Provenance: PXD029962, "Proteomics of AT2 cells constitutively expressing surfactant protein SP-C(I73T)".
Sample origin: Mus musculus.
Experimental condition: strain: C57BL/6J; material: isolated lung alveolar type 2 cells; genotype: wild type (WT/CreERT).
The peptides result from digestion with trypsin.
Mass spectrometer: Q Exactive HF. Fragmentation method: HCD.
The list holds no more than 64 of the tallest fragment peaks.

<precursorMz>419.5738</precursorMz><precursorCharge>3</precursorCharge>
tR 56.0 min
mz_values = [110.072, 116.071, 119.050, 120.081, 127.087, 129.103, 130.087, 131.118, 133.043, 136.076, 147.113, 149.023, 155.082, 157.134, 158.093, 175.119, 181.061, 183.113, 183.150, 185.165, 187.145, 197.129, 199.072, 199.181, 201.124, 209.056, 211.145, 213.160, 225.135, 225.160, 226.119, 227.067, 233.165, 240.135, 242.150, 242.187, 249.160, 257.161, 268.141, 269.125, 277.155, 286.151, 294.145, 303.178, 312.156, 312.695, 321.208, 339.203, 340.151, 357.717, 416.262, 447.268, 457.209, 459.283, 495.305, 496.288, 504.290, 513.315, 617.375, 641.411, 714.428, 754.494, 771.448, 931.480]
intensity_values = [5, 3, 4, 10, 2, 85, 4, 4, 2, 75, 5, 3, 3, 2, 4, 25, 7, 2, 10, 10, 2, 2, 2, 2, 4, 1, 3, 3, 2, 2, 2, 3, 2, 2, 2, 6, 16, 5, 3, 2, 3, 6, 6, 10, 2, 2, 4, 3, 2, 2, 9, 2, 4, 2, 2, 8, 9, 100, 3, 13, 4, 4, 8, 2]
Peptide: VLLC[+57.0215]GPLGSGKR (0.90)
Modified residues: carbamidomethylation on C4
Elemental formula: C54H97N17O15S
Calculated mass: 1255.7071 Da
Precursor mass error: -6.0 ppm
Backbone bonds with an ion: 8 of 11
Source protein: Adenylate kinase 8 (Ak8, Q32M07)
Organism: Mus musculus
Labelled peaks:
y1 175.119
y4 447.268
y5 504.290
y6 617.375
y7 714.428
y7++ 357.717
y8 771.448
y9 931.480
b2 213.160
y1-NH3 158.093
a2 185.165
C(cam) immonium 133.043